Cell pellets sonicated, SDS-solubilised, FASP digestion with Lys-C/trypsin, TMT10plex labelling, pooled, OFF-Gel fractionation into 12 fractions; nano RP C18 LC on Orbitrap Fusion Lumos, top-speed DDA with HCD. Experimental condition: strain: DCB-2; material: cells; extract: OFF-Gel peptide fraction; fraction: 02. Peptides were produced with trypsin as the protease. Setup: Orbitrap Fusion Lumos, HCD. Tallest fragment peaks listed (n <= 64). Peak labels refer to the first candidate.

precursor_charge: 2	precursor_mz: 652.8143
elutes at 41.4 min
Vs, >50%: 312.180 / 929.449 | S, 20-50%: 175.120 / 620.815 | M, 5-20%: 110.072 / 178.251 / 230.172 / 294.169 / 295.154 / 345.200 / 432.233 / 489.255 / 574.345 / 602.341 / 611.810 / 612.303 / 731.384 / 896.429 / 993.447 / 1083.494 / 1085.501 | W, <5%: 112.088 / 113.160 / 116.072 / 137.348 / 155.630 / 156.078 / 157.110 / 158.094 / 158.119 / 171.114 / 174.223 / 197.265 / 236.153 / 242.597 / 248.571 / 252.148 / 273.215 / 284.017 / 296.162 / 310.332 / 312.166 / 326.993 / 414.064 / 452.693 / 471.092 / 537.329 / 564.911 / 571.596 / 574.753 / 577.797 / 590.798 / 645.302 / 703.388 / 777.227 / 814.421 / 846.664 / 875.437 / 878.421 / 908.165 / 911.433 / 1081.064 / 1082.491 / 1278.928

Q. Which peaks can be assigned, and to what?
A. 110.072: imm H, 112.088: imm R-NH3, 157.110: y1-H2O, 158.094: y1-NH3, 171.114: internal GI, 175.120: y1, 230.172: tag ion, 294.169: y2-H2O, 295.154: y2-NH3, 312.180: y2, 345.200: b1, 432.233: b2, 489.255: b3, 574.345: a4, 602.341: b4, 620.815: p-CH4SO^2+, 703.388: a5, 731.384: b5, 814.421: b6-CH4SO, 878.421: b6, 896.429: y8-CH4SO, 929.449: b7-CH4SO, 993.447: b7

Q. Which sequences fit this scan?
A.
1) [TMT6plex]-DSGIEM[Oxidation]DHR: 99%

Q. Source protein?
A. FAD-dependent pyridine nucleotide-disulphide oxidoreductase (Dhaf_0860, B8FX37), residues 250 to 258.

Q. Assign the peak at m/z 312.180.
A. It is y2 at m/z 312.180: the last 2 residues (HR), charge 1+.

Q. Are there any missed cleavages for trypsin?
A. Zero.

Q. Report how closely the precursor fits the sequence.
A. Theory gives m/z 652.8088; the error is then +8.5 ppm.